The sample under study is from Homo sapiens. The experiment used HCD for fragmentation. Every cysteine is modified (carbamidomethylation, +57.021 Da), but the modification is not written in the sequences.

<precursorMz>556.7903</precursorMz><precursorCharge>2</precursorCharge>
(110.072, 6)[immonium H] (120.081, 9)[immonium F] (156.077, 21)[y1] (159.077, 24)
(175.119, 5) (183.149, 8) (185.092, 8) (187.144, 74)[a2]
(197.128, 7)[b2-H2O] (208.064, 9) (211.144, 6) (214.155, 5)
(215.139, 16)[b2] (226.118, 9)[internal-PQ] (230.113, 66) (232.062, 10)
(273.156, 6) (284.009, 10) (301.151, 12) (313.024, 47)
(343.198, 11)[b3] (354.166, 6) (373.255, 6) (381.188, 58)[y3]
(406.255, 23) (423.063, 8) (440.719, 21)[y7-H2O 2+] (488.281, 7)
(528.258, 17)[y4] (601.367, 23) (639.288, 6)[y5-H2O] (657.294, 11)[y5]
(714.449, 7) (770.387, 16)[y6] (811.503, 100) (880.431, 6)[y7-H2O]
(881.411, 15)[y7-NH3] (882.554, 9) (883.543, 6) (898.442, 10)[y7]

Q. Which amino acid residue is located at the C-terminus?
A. Histidine [H].

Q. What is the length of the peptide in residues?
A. 9 residues long.

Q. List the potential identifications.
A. TIQIEFPQH [confident, 99%]